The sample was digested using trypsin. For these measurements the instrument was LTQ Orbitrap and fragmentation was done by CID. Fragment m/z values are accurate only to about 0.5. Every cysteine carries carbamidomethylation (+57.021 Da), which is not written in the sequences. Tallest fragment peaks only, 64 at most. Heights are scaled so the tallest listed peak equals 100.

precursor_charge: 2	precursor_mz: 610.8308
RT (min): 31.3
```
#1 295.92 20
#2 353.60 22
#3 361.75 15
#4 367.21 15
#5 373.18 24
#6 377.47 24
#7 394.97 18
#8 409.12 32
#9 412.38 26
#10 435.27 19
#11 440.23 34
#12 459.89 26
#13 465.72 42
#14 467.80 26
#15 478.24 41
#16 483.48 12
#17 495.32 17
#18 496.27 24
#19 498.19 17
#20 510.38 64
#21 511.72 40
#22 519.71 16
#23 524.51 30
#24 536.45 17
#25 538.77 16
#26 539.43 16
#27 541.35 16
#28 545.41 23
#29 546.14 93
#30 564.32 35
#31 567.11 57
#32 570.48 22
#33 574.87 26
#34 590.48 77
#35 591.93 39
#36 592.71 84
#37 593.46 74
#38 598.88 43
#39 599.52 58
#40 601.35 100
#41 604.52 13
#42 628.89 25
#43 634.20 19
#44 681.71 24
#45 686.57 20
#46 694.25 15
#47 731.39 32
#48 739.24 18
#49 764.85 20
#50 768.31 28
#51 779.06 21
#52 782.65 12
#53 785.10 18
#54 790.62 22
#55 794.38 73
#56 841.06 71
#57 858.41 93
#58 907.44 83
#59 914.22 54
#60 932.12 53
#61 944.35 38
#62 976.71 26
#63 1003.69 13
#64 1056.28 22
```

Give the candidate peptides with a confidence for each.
{"EAILTDAAFAAK": "98%"}

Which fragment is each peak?
b4-H2O 409.12
y8 794.38
y9 907.44

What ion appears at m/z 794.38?
The ion y8 gives the peak at m/z 794.38; it corresponds to the last 8 residues (TDAAFAAK), charge 1+.

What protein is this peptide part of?
Thymidylate synthase (thyA, A0A2T5IKT4), residues 126 to 137.

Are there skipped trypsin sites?
No, none.

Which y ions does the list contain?
y8 and y9.